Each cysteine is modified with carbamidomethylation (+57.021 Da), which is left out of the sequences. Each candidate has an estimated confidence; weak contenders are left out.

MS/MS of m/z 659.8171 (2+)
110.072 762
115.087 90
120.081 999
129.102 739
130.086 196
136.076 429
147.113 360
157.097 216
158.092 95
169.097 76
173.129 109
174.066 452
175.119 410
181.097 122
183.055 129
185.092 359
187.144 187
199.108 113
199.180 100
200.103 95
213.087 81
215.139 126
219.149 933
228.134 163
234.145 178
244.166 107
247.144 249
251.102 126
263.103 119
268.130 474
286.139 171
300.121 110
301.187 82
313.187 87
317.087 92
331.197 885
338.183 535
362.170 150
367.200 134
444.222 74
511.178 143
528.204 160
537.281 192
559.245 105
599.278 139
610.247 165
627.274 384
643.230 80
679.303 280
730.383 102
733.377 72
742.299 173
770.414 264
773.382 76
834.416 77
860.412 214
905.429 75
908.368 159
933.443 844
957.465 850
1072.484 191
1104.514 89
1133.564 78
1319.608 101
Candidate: VFDPSDNNVPSK
Reliability: confident
Other candidates: none
Modifications: none
Formula: C57H87N15O21
Mass error: -0.3 ppm
Share of listed intensity explained: 42%
Cleavages seen: 7 of 11
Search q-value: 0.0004
From protein: Histone-lysine N-methyltransferase 2D isoform X1 (LOC118282255, A0A2H1VCR0)
Position in protein: 236-247
Neutral mass: 1317.620 Da
Order not shown by the fragments: V1-F2, D6-V9
Explained peaks: 120.081 = F immonium | 129.102 = y1-H2O | 130.086 = y1-NH3 | 147.113 = y1 | 219.149 = a2 | 234.145 = y2 | 247.144 = b2 | 300.121 = int. DPS | 313.187 = y3-H2O | 331.197 = y3 | 362.170 = b3 | 528.204 = int. PSDNN | 627.274 = int. PSDNNV | 773.382 = y7 | 860.412 = y8 | 957.465 = y9 | 1072.484 = y10

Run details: The study's record names Spodoptera frugiperda and Trichoplusia ni. Recorded for this sample: strain: Sf21; material: cells; extract: tryptic peptides, high pH reversed-phase prefractionated; method: MaxQuant Andromeda peak list, HCD FTMS. Peptides were generated by digestion with trypsin. Multiply charged fragments may be listed at their singly charged m/z, since the data were charge-deconvoluted.